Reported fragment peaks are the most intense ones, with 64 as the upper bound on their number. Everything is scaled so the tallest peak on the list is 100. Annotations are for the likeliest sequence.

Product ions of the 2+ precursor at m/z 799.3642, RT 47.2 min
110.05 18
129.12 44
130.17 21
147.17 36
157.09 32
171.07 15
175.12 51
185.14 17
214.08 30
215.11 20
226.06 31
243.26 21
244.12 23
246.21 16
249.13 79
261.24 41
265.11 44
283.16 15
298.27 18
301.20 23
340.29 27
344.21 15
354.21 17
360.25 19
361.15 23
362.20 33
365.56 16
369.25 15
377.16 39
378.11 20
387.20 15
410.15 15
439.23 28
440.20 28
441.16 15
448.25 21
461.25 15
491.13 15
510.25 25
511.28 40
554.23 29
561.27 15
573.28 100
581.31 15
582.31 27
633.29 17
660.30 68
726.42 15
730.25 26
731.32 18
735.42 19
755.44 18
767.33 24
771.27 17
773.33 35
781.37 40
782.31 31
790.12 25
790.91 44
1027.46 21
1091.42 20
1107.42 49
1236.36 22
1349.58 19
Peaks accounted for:
m/z 157.09: y1-H2O
m/z 175.12: y1
m/z 249.13: b2
m/z 344.21: b3-H2O
m/z 362.20: b3
m/z 377.16: y3
m/z 387.20: y7(2+)
m/z 491.13: b4
m/z 554.23: y10(2+)
m/z 573.28: y5
m/z 660.30: y6
m/z 755.44: y7-H2O
m/z 773.33: y7
m/z 1107.42: y10
m/z 1349.58: y12
Matches: {"TM(ox)LEGNM(diox)LSPVSDR": 0.90}
PTMs: oxidation on M2 and dioxidation on M7
Formula: C63H108N18O26S2
Monoisotopic mass: 1596.7124 Da
Bond coverage: 8 of 13
Protein match: Uncharacterized protein (SPN3US_0243, G5DEY6)
Taxon: Salmonella phage
Precursor neutral mass: 1596.714 Da

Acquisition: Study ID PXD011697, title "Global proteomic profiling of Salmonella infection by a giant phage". Sample from Salmonella phage SPN3US. Sample details: material: cells; medium: M9CA medium with glucose. Enzyme used for proteolysis: trypsin. Source instrument: Orbitrap Fusion Lumos. Fragments were measured at unit resolution, so match them within 0.5 m/z.